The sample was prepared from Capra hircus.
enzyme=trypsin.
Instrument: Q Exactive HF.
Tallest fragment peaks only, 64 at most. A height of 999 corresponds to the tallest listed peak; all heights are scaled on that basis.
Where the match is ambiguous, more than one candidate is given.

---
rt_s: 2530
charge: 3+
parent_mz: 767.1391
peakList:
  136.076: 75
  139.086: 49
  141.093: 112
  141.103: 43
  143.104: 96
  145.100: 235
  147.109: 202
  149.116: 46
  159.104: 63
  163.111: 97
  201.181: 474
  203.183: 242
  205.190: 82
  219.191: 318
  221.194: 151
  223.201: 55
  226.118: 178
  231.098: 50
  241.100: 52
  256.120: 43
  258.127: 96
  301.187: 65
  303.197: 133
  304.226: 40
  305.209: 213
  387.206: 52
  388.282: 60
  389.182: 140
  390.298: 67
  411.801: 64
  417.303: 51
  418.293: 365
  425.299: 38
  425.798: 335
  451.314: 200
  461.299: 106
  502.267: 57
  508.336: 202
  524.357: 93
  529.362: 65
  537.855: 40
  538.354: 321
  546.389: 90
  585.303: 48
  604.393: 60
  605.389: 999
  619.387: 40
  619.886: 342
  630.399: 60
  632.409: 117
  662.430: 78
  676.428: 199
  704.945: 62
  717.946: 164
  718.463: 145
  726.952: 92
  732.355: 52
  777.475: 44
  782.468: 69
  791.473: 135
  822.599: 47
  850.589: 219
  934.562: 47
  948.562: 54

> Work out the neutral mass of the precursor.
It is 2298.395 Da, since (m/z − 1.00728) × 3 gives that value.

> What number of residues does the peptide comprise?
Residue count: 12.

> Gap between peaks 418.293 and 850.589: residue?
The spacing of 432.296 matches lysine (K) with an iTRAQ 8-plex tag, whose residue mass is 432.300.

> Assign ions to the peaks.
451.314 = y1 +K[+304.2054], 508.336 = y2 +G, 605.389 = y3 +P, 303.197 = y3++, 718.463 = y4 +I, 948.562 = y6 +TE, 418.293 = b1 +[+304.2054]-L, 850.589 = b2 +K[+304.2054], 425.798 = b2++, 538.354 = b4++ +PQ, 619.886 = b5++ +Y, 676.428 = b6++ +L, 726.952 = b7++ +T, 791.473 = b8++ +E, 717.946 = b7-H2O++, 782.468 = b8-H2O++, 390.298 = a1, 822.599 = a2, 226.118 = int. PQ, 231.098 = int. TE, 389.182 = int. PQY, 732.355 = int. PQYLTE, 136.076 = immonium Y, 305.209 = intact tag

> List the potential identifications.
1. [+304.2054]-LK[+304.2054]PQYLTEIPGK[+304.2054] 99%

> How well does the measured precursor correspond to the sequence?
The error is -5.4 ppm, given a calculated m/z of 767.1433.

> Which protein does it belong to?
glutathione transferase (A0A8C2RJ88), residues 144 to 155; it is shared, with other genes numbering 3.

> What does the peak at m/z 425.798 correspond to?
At m/z 425.798 the ion is b2++, which denotes the first 2 residues (LK), charge 2+.